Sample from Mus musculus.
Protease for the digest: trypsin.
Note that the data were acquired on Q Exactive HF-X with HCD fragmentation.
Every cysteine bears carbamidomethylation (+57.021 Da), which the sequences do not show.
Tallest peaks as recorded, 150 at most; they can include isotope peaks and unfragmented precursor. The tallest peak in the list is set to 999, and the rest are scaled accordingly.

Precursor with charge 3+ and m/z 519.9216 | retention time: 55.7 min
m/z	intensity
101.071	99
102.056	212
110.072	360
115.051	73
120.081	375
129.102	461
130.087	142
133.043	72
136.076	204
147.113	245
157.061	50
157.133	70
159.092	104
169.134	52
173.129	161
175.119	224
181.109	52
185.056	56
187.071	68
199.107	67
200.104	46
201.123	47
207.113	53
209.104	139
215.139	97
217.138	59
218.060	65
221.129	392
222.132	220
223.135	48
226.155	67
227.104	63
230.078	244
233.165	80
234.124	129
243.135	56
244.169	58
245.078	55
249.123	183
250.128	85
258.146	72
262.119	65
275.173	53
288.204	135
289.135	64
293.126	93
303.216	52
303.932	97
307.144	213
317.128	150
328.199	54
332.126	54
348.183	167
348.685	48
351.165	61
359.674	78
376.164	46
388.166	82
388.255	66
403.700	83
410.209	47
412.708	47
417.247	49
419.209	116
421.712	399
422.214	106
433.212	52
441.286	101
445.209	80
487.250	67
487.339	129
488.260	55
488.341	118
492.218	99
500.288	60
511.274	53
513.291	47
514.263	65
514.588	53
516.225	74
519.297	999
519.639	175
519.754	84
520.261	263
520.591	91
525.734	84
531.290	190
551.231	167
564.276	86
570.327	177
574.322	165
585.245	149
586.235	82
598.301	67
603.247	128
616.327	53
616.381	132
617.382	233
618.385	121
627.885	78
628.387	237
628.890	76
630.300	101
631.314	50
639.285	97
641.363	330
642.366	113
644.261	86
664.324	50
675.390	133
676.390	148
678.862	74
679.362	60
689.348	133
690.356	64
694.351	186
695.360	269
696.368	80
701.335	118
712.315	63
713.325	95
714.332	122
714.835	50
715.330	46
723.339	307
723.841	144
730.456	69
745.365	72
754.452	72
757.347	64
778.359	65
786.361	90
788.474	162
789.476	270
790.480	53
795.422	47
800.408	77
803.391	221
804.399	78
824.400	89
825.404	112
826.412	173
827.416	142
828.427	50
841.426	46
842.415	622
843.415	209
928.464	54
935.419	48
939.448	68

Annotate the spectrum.
y1 at 147.113, y4 at 488.260, y6 at 616.327, y7 at 745.365, y8 at 842.415, y8 2+ at 421.712, b2 at 218.060, b3 at 317.128, b4 at 388.166, b5 at 516.225, y1-H2O at 129.102, y1-NH3 at 130.087, y8-H2O at 824.400, y8-H2O 2+ at 412.708, b6-H2O at 585.245, b6-NH3 at 586.235, a1 at 133.043, a3 at 289.135, internal PEGAH at 492.218, internal PEGAHF at 639.285, imm Q at 101.071, imm E at 102.056, imm H at 110.072, imm F at 120.081, y8 2+ M+1 at 422.214, y8 M+1 at 843.415

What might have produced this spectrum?
- CGVAQSIPEGAHFGK (99%)
Probable co-eluting peptide: KGAAIEALNDGELQK, 3+, precursor 519.61. Ions: y2 at 275.173, b4 at 328.199, y3 at 388.255, b5 at 441.286, b6 at 570.327, y5 at 574.322, b7 at 641.363, y6 at 689.348, y7 at 803.391